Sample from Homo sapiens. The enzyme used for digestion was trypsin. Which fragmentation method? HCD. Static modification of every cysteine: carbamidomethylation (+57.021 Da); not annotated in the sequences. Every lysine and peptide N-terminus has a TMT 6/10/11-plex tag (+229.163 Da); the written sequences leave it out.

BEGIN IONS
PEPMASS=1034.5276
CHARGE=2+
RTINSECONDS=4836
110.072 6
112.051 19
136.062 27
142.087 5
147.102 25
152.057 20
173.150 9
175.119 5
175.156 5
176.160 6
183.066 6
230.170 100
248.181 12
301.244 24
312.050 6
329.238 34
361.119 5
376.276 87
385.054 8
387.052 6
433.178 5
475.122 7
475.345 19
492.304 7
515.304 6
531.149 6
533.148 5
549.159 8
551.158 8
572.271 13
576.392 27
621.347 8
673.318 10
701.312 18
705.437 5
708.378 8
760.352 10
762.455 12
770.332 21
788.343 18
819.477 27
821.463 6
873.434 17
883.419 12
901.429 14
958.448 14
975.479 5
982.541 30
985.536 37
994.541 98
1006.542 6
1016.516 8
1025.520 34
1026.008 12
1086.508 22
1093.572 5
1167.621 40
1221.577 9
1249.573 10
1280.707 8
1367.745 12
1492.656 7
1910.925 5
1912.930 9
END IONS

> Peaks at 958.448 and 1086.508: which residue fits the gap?
The separation is 128.060, consistent with glutamine (Q) at residue mass 128.059.

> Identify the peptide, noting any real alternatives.
VY(+79.97)ESIGQYGGETVK (confidence 99%)

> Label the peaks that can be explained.
230.17 tag ion, 376.28 y1, 1167.62 y9, 985.54 prec-H3PO4^2, 1025.52 prec-H2O^2, 329.24 b1, 982.54 y7, 576.39 y3, 819.48 y6, 301.24 a1, 1086.51 b7, 770.33 b4-H2O, 475.35 y2, 788.34 b4, 701.31 b3, 873.43 a5, 958.45 b6, 901.43 b5, 572.27 b2, 762.46 y5, 883.42 b5-H2O, 1367.75 y11, 1026.01 prec-NH3^2, 760.35 a4, 673.32 a3, 1249.57 b8, 1221.58 a8, 1280.71 y10, 1492.66 b11, 1093.57 y8-NH3, 705.44 y4

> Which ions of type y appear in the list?
y1, y2, y3, y4, y5, y6, y7, y9, y10 and y11.

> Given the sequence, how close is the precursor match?
Calc. m/z 1034.5238, error +3.6 ppm.

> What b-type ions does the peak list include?
b1, b2, b3, b4, b5, b6, b7, b8 and b11.